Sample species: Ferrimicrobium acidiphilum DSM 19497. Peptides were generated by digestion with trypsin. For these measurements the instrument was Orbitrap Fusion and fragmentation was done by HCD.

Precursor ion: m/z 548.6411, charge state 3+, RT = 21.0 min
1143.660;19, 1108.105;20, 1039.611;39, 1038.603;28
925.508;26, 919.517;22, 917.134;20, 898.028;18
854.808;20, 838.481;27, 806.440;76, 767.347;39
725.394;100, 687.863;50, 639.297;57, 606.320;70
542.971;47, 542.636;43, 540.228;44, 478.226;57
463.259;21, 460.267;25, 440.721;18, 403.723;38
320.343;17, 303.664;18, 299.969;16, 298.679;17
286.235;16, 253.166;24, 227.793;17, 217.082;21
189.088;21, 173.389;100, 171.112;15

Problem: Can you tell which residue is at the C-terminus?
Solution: The residue is arginine (R).

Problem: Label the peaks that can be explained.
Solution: 189.088 (internal ES-CO), 217.082 (internal ES), 253.166 (b2-NH3), 298.679 (b5(2+)), 303.664 (y5(2+)), 403.723 (y7(2+)), 460.267 (y8(2+)), 463.259 (b8(2+)), 478.226 (y4), 542.636 (prec-H2O(3+)), 542.971 (prec-NH3(3+)), 606.320 (y5), 687.863 (y12(2+)), 725.394 (b6), 806.440 (y7), 838.481 (b7), 919.517 (y8), 925.508 (b8), 1038.603 (b9)

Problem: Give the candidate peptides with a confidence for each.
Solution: {"LRPTQEISLKESSR": "99%"}

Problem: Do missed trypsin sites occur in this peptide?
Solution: Missed cleavage count: 1; located after K10.